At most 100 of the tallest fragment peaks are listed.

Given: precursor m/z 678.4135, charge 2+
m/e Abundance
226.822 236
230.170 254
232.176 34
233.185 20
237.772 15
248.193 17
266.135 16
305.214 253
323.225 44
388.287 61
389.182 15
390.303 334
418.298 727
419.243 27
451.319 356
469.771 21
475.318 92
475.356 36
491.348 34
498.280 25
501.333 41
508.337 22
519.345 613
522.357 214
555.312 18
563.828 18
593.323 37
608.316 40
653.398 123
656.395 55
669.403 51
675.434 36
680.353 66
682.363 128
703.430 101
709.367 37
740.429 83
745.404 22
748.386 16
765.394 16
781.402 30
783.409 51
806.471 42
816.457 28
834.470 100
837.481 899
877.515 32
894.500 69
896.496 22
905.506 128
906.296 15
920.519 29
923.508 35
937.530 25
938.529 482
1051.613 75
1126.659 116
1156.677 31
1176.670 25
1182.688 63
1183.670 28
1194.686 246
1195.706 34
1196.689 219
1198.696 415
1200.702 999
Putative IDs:
#1 [+304.2071]-ITPSMAK[+304.2071] (firm, 99%)
Mods: a TMTpro tag on the N-terminus and a TMTpro tag on K7
Elemental formula: C48[13C]14H108N10[15N]4O16S
Calculated mass: 1354.8140 Da
Error: -1.1 ppm
Explained intensity: 55%
Observed mass: 1354.812 Da
Labelled peaks: 305.214 [cleaved tag]; 390.303 [a1]; 418.298 [b1]; 419.243 [y5²⁺]; 451.319 [y1]; 469.771 [y6²⁺]; 491.348 [a2]; 501.333 [b2-H2O]; 519.345 [b2]; 522.357 [y2]; 653.398 [y3]; 669.403 [precursor-H2O²⁺]; 675.434 [a4]; 703.430 [b4]; 740.429 [y4]; 806.471 [a5]; 816.457 [b5-H2O]; 834.470 [b5]; 837.481 [y5]; 877.515 [a6]; 905.506 [b6]; 920.519 [y6-H2O]; 938.529 [y6]

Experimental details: Enzyme: trypsin. Instrument: Orbitrap Fusion Lumos.